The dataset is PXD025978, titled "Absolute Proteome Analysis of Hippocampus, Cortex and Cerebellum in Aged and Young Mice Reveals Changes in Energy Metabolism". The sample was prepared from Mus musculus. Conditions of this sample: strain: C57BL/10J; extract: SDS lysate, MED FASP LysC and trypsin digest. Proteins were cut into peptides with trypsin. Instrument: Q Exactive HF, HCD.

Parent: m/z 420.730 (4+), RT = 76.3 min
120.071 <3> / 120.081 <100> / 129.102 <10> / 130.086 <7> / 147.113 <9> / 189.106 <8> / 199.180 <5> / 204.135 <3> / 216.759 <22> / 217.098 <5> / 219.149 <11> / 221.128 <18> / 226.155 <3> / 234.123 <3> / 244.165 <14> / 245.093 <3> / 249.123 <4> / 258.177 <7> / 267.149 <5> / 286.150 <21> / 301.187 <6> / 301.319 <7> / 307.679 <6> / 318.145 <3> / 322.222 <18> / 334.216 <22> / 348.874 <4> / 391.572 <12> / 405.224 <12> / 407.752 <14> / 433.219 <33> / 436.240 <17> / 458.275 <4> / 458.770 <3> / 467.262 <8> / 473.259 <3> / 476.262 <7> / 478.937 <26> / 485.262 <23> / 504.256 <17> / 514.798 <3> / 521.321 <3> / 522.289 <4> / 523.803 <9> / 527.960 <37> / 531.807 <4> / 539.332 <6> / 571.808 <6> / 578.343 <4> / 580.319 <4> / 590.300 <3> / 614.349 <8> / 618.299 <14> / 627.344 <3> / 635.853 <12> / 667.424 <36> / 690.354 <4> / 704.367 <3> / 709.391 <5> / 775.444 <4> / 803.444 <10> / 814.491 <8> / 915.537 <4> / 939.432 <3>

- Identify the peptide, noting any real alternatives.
  REFANFTFPRLPGK, very strong, 99%

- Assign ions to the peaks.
  Imm-F = 120.081; y1-H2O = 129.102; y1-NH3 = 130.086; y1 = 147.113; y2 = 204.135; internal FT-CO = 221.128; internal FT = 249.123; b2 = 286.150; y3 = 301.187; y6(2+) = 334.216; a3 = 405.224; y7(2+) = 407.752; b3 = 433.219; y8(2+) = 458.275; a4 = 476.262; b4 = 504.256; internal PRLPG = 521.321; y9(2+) = 531.807; y10-NH3(2+) = 580.319; a5 = 590.300; b5 = 618.299; y6 = 667.424; y7 = 814.491; y8 = 915.537